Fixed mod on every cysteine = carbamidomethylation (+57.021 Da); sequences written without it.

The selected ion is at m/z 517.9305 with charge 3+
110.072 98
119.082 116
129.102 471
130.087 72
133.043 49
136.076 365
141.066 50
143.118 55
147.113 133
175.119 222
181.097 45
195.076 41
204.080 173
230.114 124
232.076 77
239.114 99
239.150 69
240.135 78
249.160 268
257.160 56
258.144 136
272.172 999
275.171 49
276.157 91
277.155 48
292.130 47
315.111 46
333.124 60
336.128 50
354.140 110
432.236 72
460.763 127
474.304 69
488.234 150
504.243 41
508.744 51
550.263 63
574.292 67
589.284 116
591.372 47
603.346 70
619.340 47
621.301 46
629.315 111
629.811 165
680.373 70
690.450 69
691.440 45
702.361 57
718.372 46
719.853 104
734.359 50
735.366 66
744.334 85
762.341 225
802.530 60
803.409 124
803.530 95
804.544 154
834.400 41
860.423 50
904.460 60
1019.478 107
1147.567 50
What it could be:
- LYQKDWDEAKQK	confident
Modifications: none | Molecular formula: C70H106N18O22 | Mass error: -2.1 ppm | Bonds covered: 10 of 11 | Source protein: Nebulin (Neb, A0A571BF58) | Residues: 4210-4221 | Organism: Mus musculus | Precursor neutral mass: 1550.770 Da | Order not fixed by the main ion series: A9-K10
Fragment annotation: {"y1-H2O": 129.102, "y1-NH3": 130.087, "imm(Y)": 136.076, "y1": 147.113, "a2": 249.160, "y2-H2O": 257.160, "y2-NH3": 258.144, "y2": 275.171, "b2": 277.155, "y4": 474.304, "y9++": 574.292, "y5": 603.346, "y10-H2O++": 629.315, "y10-NH3++": 629.811, "y6": 718.372, "y11++": 719.853, "y7": 904.460, "y8": 1019.478, "y9": 1147.567}

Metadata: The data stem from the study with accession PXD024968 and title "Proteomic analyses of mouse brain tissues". Source species: Mus musculus. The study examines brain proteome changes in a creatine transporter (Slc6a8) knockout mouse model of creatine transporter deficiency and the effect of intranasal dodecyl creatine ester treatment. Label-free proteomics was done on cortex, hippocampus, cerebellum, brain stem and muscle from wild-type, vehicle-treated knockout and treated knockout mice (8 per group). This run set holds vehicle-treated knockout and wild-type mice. Tissue proteins run briefly into an SDS-PAGE gel, single band excised, trypsin digested; label-free shotgun LC-MS/MS on a Q Exactive HF; Mascot search against mouse SwissProt. Digested with trypsin. Precursors were fragmented using HCD; instrument: Q Exactive HF.